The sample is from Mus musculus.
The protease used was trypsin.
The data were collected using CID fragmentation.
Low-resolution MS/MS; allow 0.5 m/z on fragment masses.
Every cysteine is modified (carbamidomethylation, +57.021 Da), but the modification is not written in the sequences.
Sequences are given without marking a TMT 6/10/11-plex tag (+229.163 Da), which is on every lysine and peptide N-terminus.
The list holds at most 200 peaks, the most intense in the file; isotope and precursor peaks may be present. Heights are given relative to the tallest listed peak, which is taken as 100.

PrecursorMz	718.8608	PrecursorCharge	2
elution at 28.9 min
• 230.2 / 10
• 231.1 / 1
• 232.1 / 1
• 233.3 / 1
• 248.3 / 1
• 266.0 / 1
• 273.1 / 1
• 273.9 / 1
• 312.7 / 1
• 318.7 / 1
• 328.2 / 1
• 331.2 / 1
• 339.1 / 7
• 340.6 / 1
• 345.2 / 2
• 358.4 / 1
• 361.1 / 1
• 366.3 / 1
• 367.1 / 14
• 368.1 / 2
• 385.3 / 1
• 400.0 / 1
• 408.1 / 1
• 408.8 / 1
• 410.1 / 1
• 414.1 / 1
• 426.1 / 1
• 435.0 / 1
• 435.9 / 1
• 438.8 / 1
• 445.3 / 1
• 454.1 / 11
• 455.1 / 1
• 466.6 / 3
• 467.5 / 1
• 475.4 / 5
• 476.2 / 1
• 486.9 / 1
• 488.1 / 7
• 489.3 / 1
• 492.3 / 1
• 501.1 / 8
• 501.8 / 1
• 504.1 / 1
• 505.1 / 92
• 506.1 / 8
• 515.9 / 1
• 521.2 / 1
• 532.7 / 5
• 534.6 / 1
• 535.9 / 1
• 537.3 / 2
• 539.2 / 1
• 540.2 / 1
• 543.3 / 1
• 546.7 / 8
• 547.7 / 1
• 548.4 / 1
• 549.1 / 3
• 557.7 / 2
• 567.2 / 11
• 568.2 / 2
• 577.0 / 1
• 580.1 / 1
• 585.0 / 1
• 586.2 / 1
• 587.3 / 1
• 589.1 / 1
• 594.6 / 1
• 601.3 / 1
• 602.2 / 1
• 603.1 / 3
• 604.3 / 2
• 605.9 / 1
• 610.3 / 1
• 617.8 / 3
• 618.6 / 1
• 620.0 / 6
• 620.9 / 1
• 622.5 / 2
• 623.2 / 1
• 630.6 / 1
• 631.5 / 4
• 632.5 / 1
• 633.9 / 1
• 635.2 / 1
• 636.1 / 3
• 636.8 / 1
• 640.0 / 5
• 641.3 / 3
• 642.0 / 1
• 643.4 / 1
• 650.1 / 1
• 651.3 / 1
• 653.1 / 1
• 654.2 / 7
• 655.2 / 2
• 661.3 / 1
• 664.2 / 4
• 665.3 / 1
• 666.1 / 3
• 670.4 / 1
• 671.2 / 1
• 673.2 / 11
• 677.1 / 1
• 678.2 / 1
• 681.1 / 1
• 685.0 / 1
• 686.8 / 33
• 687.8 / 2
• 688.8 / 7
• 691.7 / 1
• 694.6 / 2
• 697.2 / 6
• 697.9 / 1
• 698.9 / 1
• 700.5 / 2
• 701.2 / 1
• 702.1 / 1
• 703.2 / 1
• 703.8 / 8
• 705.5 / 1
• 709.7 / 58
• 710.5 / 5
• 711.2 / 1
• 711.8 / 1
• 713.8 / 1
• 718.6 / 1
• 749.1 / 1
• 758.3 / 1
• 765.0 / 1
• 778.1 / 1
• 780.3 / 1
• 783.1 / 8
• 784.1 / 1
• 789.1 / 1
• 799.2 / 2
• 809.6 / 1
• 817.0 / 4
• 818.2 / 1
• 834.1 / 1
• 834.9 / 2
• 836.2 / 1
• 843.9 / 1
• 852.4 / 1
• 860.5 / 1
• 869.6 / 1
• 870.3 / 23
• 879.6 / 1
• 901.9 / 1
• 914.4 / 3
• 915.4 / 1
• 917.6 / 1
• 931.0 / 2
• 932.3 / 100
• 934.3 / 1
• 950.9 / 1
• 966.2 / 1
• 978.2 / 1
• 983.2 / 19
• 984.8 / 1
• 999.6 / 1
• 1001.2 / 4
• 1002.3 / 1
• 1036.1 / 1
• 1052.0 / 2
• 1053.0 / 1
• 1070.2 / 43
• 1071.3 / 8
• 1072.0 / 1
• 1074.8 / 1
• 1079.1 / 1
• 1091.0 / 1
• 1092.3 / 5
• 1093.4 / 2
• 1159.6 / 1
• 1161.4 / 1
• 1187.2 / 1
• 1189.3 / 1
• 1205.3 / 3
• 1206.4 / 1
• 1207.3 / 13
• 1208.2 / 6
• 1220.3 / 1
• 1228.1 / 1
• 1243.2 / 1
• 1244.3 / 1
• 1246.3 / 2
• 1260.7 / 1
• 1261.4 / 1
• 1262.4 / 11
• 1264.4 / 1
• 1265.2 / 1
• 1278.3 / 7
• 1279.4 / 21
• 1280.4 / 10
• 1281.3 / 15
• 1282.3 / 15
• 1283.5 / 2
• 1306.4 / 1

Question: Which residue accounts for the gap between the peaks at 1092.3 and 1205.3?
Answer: Measured gap 113.0 versus residue mass 113.1: a match to leucine or isoleucine (L/I).

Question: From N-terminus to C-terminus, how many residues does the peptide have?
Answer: 10 residues in total.

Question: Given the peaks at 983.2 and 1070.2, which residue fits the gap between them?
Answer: The interval measures 87.0 and matches serine (S), residue mass 87.0.

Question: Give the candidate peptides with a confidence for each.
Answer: HSLSYDCIGR (confident)

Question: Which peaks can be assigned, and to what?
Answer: 339.1 -> a1, 367.1 -> b1, 368.1 -> b1 13C, 454.1 -> b2, 455.1 -> b2 13C, 488.1 -> y4-NH3, 489.3 -> y4-NH3 13C, 505.1 -> y4, 506.1 -> y4 13C, 549.1 -> b3-H2O, 567.2 -> b3, 568.2 -> b3 13C, 654.2 -> b4, 655.2 -> b4 13C, 709.7 -> precursor-H2O²⁺, 799.2 -> b5-H2O, 870.3 -> y7, 914.4 -> b6-H2O, 915.4 -> b6-H2O 13C, 932.3 -> b6, 983.2 -> y8, 1070.2 -> y9, 1071.3 -> y9 13C, 1092.3 -> b7, 1093.4 -> b7 13C, 1205.3 -> b8, 1206.4 -> b8 13C, 1262.4 -> b9

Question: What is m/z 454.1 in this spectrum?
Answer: The m/z 454.1 peak is b2, meaning the first 2 residues (HS), charge 1+.